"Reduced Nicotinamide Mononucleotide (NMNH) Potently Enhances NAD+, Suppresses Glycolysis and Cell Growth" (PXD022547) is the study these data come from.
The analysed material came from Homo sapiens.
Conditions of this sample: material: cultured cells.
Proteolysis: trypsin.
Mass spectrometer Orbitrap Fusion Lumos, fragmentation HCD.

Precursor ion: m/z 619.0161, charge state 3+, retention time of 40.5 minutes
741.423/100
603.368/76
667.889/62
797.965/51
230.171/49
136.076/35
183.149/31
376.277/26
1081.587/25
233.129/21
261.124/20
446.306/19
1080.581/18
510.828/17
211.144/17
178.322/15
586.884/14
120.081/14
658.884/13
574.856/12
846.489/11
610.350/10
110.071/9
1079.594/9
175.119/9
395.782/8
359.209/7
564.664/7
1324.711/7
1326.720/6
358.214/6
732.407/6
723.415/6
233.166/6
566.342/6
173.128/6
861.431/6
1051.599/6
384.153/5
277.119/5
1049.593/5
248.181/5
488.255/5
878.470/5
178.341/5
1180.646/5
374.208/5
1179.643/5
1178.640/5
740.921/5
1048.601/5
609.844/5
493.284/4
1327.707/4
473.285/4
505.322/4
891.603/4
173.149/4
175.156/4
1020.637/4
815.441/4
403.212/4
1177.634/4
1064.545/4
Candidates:
1) YPLFEGQETGK(tmt)K(tmt): very high
Formula: C80[13C]8H137N17[15N]2O24 | Calculated mass: 1854.0293 Da | Share of listed intensity explained: 69% | Backbone bonds with an ion: 10 of 11 | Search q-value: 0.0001 | Species: Homo sapiens
Peak identities: 120.081 is immonium F, 136.076 is immonium Y, 183.149 is int PL-CO, 211.144 is int PL, 230.171 is intact tag, 233.129 is a2, 261.124 is b2, 277.119 is int FE, 358.214 is int PLF, 374.208 is b3, 376.277 is y1, 395.782 is y3++, 446.306 is y4++, 510.828 is y5++, 564.664 is y11+++, 566.342 is y6-NH3++, 574.856 is y6++, 603.368 is y7++, 658.884 is y8-H2O++, 667.889 is y8++, 741.423 is y9++, 797.965 is y10++, 846.489 is y11++, 891.603 is y4